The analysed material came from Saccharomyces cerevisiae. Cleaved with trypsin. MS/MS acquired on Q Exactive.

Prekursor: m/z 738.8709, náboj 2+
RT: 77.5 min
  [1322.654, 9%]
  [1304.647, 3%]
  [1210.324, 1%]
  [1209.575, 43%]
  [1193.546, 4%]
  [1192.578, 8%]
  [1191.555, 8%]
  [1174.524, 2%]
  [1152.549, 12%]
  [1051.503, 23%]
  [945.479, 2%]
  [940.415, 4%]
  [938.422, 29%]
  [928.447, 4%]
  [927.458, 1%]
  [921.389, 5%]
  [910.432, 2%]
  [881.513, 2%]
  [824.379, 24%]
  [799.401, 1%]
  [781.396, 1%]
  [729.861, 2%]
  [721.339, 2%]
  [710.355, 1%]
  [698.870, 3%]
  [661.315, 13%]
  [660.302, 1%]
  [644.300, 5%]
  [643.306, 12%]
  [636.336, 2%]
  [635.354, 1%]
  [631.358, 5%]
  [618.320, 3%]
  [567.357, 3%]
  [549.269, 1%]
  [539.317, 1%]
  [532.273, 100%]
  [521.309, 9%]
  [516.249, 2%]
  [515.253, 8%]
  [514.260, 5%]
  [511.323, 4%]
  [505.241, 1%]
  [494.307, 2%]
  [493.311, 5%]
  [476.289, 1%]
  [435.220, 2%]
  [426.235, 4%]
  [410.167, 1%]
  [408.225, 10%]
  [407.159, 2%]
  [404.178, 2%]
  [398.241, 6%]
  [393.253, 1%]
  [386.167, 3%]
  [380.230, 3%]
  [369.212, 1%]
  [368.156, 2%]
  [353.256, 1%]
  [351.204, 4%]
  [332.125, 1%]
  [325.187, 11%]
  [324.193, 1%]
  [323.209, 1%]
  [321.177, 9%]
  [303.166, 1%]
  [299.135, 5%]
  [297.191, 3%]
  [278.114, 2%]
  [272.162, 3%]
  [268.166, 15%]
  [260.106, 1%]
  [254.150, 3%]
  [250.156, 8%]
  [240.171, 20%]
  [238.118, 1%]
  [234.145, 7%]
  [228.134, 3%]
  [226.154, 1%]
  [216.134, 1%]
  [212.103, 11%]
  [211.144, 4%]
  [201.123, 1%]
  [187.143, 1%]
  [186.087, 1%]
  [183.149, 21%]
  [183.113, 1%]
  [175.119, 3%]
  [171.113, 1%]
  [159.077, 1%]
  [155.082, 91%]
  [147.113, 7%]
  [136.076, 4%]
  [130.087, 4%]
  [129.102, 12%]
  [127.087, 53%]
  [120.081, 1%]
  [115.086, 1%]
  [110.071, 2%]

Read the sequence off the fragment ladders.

From precursor m/z 738.8709 and charge 2+, the neutral mass comes to 1475.727 Da.

The y-ion series, read from the C-terminus, with a start of 19.018 (water plus a proton):
y1 147.113: +128.095 = K
y2 234.145: +87.032 = S
y3 321.177: +87.032 = S
y4 435.220: +114.043 = N
y5 532.273: +97.053 = P
y6 661.315: +129.042 = E
y7 824.379: +163.064 = Y
y8 938.422: +114.043 = N
y9 1051.503: +113.081 = L/I
y10 1152.549: +101.046 = T
y11 1209.575: +57.026 = G
y12 1322.654: +113.079 = L/I
From the end of the y ladder to the whole peptide (MH+): 154.08 = tentatively G + P, order unknown

b series, read from the N-terminus, beginning at a proton (1.007):
b2 155.082: +154.075 = tentatively G + P, order unknown
b3 268.166: +113.084 = L/I
b4 325.187: +57.021 = G
b5 426.235: +101.048 = T
b6 539.317: +113.082 = L/I

Together the steps give {154.075}LGTLNYEPNSSK, with each open stretch written as its mass. L stands for leucine or isoleucine, which have the same mass.

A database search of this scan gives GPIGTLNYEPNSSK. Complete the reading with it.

154.075 = GP (calculated 154.074)
Total: 1475.726 Da calculated, 1475.727 Da from the precursor.

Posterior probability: 0.99
Fragment assignments:
147.113,y1
234.145,y2
321.177,y3
435.220,y4
532.273,y5
661.315,y6
824.379,y7
938.422,y8
1051.503,y9
1152.549,y10
1209.575,y11
1322.654,y12
710.355,y13 2+
155.082,b2
268.166,b3
325.187,b4
426.235,b5
539.317,b6
129.102,y1-H2O
130.087,y1-NH3
216.134,y2-H2O
303.166,y3-H2O
514.260,y5-H2O
643.306,y6-H2O
404.178,y7-NH3 2+
921.389,y8-NH3
1191.555,y11-H2O
1304.647,y12-H2O
250.156,b3-H2O
408.225,b5-H2O
521.309,b6-H2O
635.354,b7-H2O
636.336,b7-NH3
799.401,b8-NH3
927.458,b9-H2O
928.447,b9-NH3
127.087,a2
240.171,a3
297.191,a4
398.241,a5
511.323,a6
729.861,p-H2O 2+
159.077,internal-GT
171.113,internal-IG
183.149,internal-PI-CO
211.144,internal-PI
212.103,internal-PN
228.134,internal-LN
254.150,internal-IGT-H2O
272.162,internal-IGT
278.114,internal-NY
299.135,internal-PNS
369.212,internal-PIGT
386.167,internal-PNSS
407.159,internal-NYE
136.076,imm. Y